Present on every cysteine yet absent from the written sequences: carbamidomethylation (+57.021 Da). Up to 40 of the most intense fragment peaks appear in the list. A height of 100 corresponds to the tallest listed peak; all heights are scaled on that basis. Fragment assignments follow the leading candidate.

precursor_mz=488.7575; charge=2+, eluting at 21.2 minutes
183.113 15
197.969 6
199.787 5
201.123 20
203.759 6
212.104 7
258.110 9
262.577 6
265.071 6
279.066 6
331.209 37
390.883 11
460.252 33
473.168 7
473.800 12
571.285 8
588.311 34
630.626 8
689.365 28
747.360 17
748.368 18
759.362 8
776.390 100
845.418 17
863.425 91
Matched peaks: 331.209 y3, 460.252 y4, 588.311 y5, 689.365 y6, 776.390 y7, 863.425 y8, 201.123 b2, 571.285 y5-17, 759.362 y7-17, 845.418 y8-18, 183.113 b2-18, 258.110 internal QE
Top hit: LSSTQEGVR
Reliability: 99%
Explained intensity: 78%; Cleavages seen: 6 of 8; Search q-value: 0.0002; Order not fixed by the main ion series: G7-R9

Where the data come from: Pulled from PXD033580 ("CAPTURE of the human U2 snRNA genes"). The biological material was derived from Homo sapiens. Sample conditions: strain: HEK293 stably expressing dCas9BAP and BirA; material: crosslinked chromatin; treatment: DSE guide RNA (G3); time: 24 h after guide transfection; extract: streptavidin pull-down of biotinylated dCas9. Protease used: trypsin. Which instrument and fragmentation? Q Exactive and HCD.